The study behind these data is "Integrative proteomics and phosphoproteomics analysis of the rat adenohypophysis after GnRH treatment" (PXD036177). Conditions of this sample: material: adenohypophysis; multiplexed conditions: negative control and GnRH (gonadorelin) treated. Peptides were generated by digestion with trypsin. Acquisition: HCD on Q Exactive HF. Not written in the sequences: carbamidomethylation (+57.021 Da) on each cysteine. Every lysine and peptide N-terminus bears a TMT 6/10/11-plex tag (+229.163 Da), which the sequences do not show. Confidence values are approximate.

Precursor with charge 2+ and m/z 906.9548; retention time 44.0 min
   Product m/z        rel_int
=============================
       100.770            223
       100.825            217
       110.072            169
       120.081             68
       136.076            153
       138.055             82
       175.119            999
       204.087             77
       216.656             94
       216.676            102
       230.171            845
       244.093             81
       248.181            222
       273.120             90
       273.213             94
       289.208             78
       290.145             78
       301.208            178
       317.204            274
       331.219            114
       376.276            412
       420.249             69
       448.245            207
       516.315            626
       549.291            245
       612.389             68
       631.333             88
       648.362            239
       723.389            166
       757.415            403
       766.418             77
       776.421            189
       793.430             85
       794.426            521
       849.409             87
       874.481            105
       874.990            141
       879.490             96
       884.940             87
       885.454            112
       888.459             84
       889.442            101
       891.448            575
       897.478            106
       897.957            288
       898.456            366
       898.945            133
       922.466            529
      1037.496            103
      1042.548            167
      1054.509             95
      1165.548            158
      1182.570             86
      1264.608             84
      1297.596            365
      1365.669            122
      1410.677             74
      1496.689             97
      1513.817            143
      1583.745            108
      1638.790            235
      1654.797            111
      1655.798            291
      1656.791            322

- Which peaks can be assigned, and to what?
  - y1+, 175.119
- y2+, 290.145
- y4+, 516.315
- y5+, 631.333
- y7+, 922.466
- y8+, 1037.496
- y9+, 1165.548
- y10+, 1264.608
- y11+, 1365.669
- y12+, 1496.689
- b1+, 317.204
- b2+, 448.245
- b3+, 549.291
- b4+, 648.362
- b5+, 776.421
- b6+, 891.448
- b7+, 1054.509
- b8+, 1182.570
- b9+, 1297.596
- b10+, 1410.677
- b12+, 1638.790
- y2-NH3+, 273.120
- a1+, 289.208
- a2+, 420.249
- precursor-H2O++, 897.957
- int QD, 244.093
- immonium Y, 136.076
- cleaved tag, 230.171
- precursor-H2O++ isotope, 898.456

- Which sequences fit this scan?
  SMTVQDYQDLIDR (almost certain)